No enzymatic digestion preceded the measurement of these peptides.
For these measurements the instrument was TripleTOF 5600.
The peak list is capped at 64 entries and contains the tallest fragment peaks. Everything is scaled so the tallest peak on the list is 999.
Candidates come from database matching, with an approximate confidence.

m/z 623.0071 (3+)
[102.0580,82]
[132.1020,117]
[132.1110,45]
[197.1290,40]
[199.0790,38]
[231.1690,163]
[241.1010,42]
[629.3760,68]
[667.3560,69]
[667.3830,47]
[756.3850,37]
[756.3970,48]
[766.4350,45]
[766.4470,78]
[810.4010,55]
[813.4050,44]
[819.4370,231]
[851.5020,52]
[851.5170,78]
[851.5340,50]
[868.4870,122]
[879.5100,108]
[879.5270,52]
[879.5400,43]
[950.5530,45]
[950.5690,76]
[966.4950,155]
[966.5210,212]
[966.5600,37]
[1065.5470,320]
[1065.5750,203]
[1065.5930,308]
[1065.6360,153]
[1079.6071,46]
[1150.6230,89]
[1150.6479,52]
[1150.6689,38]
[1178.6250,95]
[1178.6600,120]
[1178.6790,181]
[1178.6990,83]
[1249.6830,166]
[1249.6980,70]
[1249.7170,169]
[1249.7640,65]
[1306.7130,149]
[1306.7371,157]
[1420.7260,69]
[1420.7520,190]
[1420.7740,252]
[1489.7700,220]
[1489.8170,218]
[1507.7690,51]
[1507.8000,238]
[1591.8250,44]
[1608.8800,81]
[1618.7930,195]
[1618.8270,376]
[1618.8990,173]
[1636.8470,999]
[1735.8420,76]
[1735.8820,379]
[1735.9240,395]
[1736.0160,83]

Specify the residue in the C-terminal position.
L/I, leucine or isoleucine.

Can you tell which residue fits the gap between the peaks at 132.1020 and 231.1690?
Taking the difference yields 99.0670, in agreement with valine (V), residue mass 99.0684.

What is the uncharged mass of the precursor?
Subtract 1.00728 from the m/z and multiply the result by 3: 1865.999 Da.

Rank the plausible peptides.
VPLYRHIADLAGNSEVI
P(correct): 0.99
Other candidates: none close

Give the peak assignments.
132.1020 -> y1, 231.1690 -> y2, 197.1290 -> b2, 629.3760 -> b5, 766.4350 -> b6, 879.5270 -> b7, 950.5530 -> b8, 1065.5930 -> b9, 1178.6600 -> b10, 1249.6980 -> b11, 1306.7371 -> b12, 1420.7740 -> b13, 1507.8000 -> b14, 1636.8470 -> b15, 1735.9240 -> b16, 1489.7700 -> b14-H2O, 1618.8270 -> b15-H2O, 810.4010 -> b15-NH3^2, 1150.6689 -> a10

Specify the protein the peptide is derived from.
Alpha-enolase (ENO1, P06733), residues 128 to 144.

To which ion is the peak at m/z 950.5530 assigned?
m/z: 950.5530 | Ion: b8 | Description: the first 8 residues (VPLYRHIA), charge 1+

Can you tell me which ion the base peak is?
Ion b15 is the peak at m/z 1636.8470: the first 15 residues (VPLYRHIADLAGNSE), charge 1+.

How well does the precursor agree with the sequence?
The calculated m/z equals 623.0073; accordingly, the error equals -0.3 ppm.